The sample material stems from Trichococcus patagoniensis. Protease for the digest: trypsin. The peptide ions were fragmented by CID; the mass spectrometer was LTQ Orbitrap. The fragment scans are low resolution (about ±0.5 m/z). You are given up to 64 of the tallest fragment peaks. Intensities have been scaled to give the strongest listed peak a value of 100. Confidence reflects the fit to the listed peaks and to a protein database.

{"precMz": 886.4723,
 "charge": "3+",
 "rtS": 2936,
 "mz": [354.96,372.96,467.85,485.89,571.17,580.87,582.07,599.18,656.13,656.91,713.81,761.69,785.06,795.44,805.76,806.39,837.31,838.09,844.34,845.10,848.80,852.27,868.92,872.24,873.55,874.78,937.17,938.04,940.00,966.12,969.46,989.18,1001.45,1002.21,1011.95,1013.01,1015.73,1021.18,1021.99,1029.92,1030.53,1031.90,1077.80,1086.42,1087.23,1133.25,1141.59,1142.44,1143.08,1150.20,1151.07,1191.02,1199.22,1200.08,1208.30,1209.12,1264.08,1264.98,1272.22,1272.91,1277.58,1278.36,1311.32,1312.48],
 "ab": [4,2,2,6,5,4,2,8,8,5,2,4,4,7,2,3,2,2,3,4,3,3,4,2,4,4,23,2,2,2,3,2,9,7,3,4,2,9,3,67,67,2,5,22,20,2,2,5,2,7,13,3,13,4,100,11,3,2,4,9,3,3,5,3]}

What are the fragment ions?
795.44 y13++
937.17 y16++
1001.45 y17++
1029.92 y18++
1086.42 y19++
1151.07 y20++
1208.30 y21++
1272.91 y22++
485.89 b4
785.06 b7
969.46 b9
940.00 b17++
599.18 b5 or y5-NH3
656.13 b6 or y11++
1021.18 b18++ or y18-H2O++
1199.22 b21++ or y21-H2O++

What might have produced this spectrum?
IEDQLGELAVYDGLKSFYNLKNK
Certainty: secure